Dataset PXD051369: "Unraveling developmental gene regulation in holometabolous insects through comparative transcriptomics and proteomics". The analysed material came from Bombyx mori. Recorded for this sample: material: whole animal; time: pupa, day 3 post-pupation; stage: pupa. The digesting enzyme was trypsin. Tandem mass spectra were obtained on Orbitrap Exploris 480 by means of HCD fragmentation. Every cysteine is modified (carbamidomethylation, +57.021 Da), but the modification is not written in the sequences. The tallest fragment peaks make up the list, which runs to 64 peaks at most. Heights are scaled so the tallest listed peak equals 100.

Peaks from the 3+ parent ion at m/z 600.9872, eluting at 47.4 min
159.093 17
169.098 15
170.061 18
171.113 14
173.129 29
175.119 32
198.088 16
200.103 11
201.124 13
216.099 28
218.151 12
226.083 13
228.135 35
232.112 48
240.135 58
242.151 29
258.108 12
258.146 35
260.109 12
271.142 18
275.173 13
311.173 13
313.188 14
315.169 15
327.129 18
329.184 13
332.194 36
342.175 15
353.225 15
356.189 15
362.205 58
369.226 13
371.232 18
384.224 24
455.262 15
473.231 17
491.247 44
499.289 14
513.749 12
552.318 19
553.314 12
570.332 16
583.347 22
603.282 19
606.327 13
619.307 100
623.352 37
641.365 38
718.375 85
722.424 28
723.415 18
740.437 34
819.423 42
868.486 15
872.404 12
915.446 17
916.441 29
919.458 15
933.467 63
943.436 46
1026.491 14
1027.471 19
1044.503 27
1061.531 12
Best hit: EKLQAAVQNTVQESQK [0.99]
Modified residues: none | Error: +1.1 ppm | Share of listed intensity explained: 67% | Bond coverage: 13 of 15
Assignments: 275.173 [y2], 362.205 [y3], 491.247 [y4], 619.307 [y5], 718.375 [y6], 819.423 [y7], 933.467 [y8], 1061.531 [y9], 258.146 [b2], 371.232 [b3], 499.289 [b4], 570.332 [b5], 641.365 [b6], 740.437 [b7], 868.486 [b8], 916.441 [y8-NH3], 1044.503 [y9-NH3], 240.135 [b2-H2O], 552.318 [b5-H2O], 623.352 [b6-H2O], 722.424 [b7-H2O], 171.113 [internal AV], 173.129 [internal TV-CO], 198.088 [internal NT-H2O], 200.103 [internal QA], 201.124 [internal TV], 216.099 [internal NT], 228.135 [internal VQ], 242.151 [internal LQ], 258.108 [internal QE], 271.142 [internal QAA], 311.173 [internal TVQ-H2O], 313.188 [internal LQA], 315.169 [internal NTV], 329.184 [internal TVQ], 384.224 [internal LQAA]